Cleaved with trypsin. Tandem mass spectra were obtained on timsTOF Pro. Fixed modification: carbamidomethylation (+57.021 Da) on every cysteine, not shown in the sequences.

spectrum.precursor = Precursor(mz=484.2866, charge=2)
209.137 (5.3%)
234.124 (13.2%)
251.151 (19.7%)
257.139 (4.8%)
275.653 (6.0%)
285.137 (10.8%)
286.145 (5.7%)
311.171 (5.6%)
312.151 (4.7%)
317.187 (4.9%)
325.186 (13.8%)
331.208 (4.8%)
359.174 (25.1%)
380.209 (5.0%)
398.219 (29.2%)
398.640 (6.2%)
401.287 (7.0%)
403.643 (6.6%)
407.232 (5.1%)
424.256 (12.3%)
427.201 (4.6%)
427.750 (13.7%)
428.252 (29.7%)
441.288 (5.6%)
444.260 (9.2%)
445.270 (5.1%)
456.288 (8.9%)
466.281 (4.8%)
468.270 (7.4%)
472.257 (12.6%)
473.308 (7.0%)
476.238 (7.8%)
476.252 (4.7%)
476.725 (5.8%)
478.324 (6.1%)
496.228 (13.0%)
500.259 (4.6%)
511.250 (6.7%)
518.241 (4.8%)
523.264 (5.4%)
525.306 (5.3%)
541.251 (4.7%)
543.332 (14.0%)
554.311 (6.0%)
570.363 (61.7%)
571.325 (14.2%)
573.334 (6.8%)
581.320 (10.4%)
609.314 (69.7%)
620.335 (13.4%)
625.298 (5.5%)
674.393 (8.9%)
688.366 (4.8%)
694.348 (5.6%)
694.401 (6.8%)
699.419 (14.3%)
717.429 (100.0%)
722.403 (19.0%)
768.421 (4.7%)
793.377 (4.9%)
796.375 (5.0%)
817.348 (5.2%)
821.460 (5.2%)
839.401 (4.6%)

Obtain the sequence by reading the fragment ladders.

The precursor is at m/z 484.2866, its charge is 2+, and its neutral mass is 966.559 Da.

y ladder from the C-terminus, baseline water + proton = 19.018:
y 473.308: +454.290 = an open gap
y 570.363: +97.055 = P
y 717.429: +147.066 = F
Taking the last y ion from MH+ leaves 250.14 = possibly H + L/I (order not shown)

b series, reading in from the N-terminus, initial value a proton (1.007):
b2 251.151: +250.144 = possibly H + L/I (order not shown)
b3 398.219: +147.068 = F
b5 609.314: +211.095 = possibly N + P (order not shown)
b6 722.403: +113.089 = L/I
b7 821.460: +99.057 = V
Whole peptide (MH+, less water) minus the last b ion: 128.10 = K

Between the cleavages of b 609.314 and y 473.308, by the precursor mass: 114.05 = N

Combined: (250.144 Da)FPNLVK. These steps give only the mass of each gap. Each L may be isoleucine.

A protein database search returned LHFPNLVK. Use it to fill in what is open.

- LH: calculated 250.143, observed 250.144
Peptide mass: 966.565 Da (calculated).

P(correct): 0.90
Interpreted peaks: 717.429 [y6] | 609.314 [b5] | 570.363 [y5] | 398.219 [b3] | 359.174 [internal-FPN] | 251.151 [b2] | 722.403 [b6] | 325.186 [internal-PNL] | 427.750 [y7++] | 496.228 [internal-HFPN] | 472.257 [internal-FPNL] | 424.256 [internal-PNLV] | 285.137 [internal-HF] | 581.320 [a5] | 473.308 [y4] | 694.401 [a6] | 821.460 [b7] | 380.209 [b3-H2O] | 257.139 [internal-HF-CO]